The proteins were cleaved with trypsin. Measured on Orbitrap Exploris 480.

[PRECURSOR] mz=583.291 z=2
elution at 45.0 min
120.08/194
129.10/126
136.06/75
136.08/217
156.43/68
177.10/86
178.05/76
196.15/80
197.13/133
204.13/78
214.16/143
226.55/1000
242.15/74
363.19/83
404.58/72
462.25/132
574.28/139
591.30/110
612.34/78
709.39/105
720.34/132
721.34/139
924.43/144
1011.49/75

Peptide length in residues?
The peptide is 10 residues long.

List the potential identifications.
QLGFEEVSEK, 99%

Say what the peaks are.
363.19 → y3 +SEK
462.25 → y4 +V
591.30 → y5 +E
720.34 → y6 +E
924.43 → y8 +GF
242.15 → b2 +QL
129.10 → y1-H2O
214.16 → a2
574.28 → p-H2O^2
120.08 → imm F

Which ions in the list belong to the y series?
y3, y4, y5, y6 and y8.

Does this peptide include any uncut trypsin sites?
None were missed.

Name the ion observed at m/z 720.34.
The identity of the m/z 720.34 peak is y6: the last 6 residues (EEVSEK), charge 1+.